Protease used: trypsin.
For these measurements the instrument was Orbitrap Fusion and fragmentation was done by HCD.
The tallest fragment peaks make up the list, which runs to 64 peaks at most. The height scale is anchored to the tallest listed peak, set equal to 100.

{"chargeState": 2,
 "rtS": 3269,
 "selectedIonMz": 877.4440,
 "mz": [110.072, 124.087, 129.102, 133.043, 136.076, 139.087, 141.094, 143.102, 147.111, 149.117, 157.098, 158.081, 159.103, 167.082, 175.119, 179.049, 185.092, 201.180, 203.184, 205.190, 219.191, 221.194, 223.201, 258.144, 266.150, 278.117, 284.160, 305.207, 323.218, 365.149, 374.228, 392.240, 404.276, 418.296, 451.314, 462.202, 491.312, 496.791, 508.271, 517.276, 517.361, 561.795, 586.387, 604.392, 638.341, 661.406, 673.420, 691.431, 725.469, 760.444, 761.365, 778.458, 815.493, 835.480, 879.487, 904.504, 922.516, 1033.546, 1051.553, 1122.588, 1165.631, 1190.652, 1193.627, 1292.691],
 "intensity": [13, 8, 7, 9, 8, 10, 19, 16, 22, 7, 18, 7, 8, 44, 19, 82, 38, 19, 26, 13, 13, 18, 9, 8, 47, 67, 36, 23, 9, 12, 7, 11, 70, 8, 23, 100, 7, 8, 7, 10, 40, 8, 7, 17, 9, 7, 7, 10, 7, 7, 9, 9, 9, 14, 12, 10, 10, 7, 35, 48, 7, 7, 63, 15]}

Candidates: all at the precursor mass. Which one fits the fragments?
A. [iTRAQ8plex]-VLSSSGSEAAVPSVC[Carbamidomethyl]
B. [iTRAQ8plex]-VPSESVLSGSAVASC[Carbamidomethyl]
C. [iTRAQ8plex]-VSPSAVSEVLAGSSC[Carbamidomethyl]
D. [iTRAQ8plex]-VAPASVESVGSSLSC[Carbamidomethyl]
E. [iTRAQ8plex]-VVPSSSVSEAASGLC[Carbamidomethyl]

Option A: [iTRAQ8plex]-VLSSSGSEAAVPSVC[Carbamidomethyl]. Matches among the b and y ions: 15 for A, 2 for B, 3 for C, 2 for D and 2 for E.

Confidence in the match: 0.99
Peak annotations:
C(cam) immonium	133.043
internal PS-CO	157.098
internal PS-H2O	167.082
y1	179.049
internal PS	185.092
internal VPS-H2O	266.150
y2	278.117
internal VPS	284.160
y3	365.149
b1	404.276
y4	462.202
b2	517.361
b3-H2O	586.387
b3	604.392
b4-H2O	673.420
b4	691.431
b5-H2O	760.444
b5	778.458
b6	835.480
b7-H2O	904.504
b7	922.516
b8-H2O	1033.546
b8	1051.553
b9	1122.588
a10	1165.631
b10	1193.627
b11	1292.691